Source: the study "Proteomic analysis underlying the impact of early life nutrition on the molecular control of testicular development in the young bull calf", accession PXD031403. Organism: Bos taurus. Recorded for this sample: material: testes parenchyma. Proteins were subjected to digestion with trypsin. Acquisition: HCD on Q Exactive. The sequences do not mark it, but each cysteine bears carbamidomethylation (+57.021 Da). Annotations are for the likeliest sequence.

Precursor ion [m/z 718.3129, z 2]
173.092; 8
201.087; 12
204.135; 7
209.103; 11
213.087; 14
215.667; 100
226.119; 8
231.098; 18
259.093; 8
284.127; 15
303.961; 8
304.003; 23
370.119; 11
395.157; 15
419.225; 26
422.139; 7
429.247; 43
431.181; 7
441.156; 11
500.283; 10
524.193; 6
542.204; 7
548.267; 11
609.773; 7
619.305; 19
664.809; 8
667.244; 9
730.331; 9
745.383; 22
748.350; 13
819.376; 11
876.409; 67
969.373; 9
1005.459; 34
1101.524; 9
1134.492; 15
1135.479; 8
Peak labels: a2 173.092; b2 201.087; int TE-H2O 213.087; int TE 231.098; int EE 259.093; b3-H2O 284.127; y4 419.225; b4 431.181; b5-H2O 542.204; y5 548.267; y6 619.305; y7-H2O 730.331; y7 748.350; y8 819.376; y9 876.409; y10 1005.459; y11 1134.492
Candidate: EATEEGAEAEGSQK (high)
Calculated monoisotopic mass: 1434.6110 Da; Error: +0.1 ppm; Bond coverage: 9 of 13; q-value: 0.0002; From protein: Rho GTPase activating protein 30 (ARHGAP30, A0AAA9TMB3); Residues whose order the peaks leave open: E1-A2, G11-K14